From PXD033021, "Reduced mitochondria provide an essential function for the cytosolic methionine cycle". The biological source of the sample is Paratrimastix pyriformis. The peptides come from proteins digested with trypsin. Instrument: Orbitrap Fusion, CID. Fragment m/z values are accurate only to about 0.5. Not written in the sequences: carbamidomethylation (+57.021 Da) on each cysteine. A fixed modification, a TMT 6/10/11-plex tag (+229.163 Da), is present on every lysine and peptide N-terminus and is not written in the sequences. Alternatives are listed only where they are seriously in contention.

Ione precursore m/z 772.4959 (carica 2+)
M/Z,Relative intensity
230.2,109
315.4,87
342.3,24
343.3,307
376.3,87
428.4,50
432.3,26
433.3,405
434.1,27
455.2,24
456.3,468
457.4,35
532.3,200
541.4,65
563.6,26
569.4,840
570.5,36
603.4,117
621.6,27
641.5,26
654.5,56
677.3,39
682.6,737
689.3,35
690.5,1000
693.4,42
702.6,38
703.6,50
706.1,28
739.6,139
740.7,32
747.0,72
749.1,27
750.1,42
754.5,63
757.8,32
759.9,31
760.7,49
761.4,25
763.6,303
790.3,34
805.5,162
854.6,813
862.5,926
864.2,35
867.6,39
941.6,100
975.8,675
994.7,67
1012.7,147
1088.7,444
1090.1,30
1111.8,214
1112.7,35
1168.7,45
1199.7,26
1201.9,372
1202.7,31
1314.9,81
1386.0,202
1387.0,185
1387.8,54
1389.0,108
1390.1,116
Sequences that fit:
1. IILLGDSAVGK (prob. 0.50)
2. LLLIGDSAVGK (prob. 0.50)
Fragment matches for the first candidate:
690.5	y5
862.5	y7
569.4	b3
854.6	b6
682.6	b4
975.8	y8
456.3	b2
1088.7	y9
433.3	y2
1201.9	y10
343.3	b1
763.6	parent-H2O++
1111.8	b9
532.3	y3
805.5	y6
1012.7	b8
739.6	b5
603.4	y4
941.6	b7
315.4	a1
376.3	y1
994.7	b8-H2O
541.4	a3
654.5	a4
428.4	a2
1168.7	b10
570.5	b3 isotope
1112.7	b9 isotope
457.4	b2 isotope
740.7	b5 isotope
434.1	y2 isotope